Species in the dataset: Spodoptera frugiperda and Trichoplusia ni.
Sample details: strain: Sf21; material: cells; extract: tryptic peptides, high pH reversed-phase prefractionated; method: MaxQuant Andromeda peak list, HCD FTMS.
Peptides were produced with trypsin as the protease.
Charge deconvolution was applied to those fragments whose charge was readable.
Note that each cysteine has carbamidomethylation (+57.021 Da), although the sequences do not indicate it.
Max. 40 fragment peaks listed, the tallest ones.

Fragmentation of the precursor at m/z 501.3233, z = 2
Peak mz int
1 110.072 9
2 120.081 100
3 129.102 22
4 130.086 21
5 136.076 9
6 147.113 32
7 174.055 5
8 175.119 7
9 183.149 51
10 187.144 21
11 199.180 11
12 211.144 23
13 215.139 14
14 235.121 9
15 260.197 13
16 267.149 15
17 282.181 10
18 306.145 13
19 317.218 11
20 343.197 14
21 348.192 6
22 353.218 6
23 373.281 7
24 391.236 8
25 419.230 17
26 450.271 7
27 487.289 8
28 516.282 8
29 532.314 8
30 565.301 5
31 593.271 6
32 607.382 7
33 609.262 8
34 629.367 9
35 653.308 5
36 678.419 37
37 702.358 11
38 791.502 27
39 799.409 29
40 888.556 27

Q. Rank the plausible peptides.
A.
- LPLAAYLLK	0.99

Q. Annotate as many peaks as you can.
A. 129.102 y(1)-H2O, 130.086 y(1)-NH3, 136.076 immonium Y, 147.113 y(1), 183.149 a(2), 211.144 b(2), 260.197 y(2), 282.181 internal PLA, 306.145 internal AAY, 348.192 internal AYL, 353.218 internal PLAA, 373.281 y(3), 419.230 internal LAAY, 516.282 internal PLAAY, 607.382 y(5), 629.367 b(6), 678.419 y(6), 791.502 y(7), 888.556 y(8)

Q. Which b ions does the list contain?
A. b2 and b6.

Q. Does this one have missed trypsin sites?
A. Missed sites: 0.

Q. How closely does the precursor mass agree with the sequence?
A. Expected m/z 501.3233; deviation -0.1 ppm.

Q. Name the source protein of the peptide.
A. Guanine nucleotide exchange factor DBS isoform X1 (LOC118272332, A0A9R0D8N6, Spodoptera frugiperda), residues 710 to 718; number of other genes with the same peptide: 2.